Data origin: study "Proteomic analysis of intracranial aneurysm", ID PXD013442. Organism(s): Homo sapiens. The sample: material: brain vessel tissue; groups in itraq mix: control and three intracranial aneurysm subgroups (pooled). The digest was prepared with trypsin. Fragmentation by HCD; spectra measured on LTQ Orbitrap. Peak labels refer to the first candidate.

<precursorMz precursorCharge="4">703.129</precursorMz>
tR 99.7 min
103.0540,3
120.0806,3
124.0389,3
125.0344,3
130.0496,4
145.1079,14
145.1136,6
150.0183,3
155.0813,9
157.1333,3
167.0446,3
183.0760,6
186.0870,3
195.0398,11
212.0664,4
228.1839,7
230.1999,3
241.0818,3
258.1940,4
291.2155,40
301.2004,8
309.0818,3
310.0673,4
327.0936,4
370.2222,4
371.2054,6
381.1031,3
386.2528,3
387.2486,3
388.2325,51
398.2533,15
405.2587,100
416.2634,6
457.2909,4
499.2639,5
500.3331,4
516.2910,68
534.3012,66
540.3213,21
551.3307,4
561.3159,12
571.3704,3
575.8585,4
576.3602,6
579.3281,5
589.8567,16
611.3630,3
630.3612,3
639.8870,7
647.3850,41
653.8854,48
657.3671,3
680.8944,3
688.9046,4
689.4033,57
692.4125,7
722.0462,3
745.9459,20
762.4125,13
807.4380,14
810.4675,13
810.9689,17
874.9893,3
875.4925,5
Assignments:
291.2155,y1 +K(itraq4)
405.2587,y2 +N
534.3012,y3 +E
647.3850,y4 +L
762.4125,y5 +D
258.1940,b1 +(itraq4)-L
416.2634,b3 +AS
579.3281,b4 +Y
692.4125,b5 +L
807.4380,b6 +D
540.3213,b7²⁺ +K(itraq4)
589.8567,b8²⁺ +V
653.8854,b9²⁺ +Q
689.4033,b10²⁺ +A
745.9459,b11²⁺ +L
810.4675,b12²⁺ +E
874.9893,b13²⁺ +E
387.2486,y2-H2O
388.2325,y2-NH3
516.2910,y3-H2O
630.3612,y4-NH3
398.2533,b3-H2O
561.3159,b4-H2O
680.8944,b10-NH3²⁺
230.1999,a1
551.3307,a4
186.0870,internal-AN
500.3331,internal-K(itraq4)VQ
571.3704,internal-K(itraq4)VQA
145.1079,cleaved tag
810.9689,b12²⁺+i
875.4925,b13²⁺+i
Shortlist:
#1 (itraq4)-LASYLDK(itraq4)VQALEEANNDLENK(itraq4) (99%)
Modifications: an iTRAQ 4-plex tag on the N-terminus, an iTRAQ 4-plex tag on K7 and an iTRAQ 4-plex tag on K21 | Molecular formula: C114[13C]9H201N30[15N]3O41 | Monoisotopic mass: 2808.4871 Da | Source protein: Keratin, type I cytoskeletal 9 (KRT9, P35527) | Organism: Homo sapiens | Order not fixed by the main ion series: A2-S3, A14-N16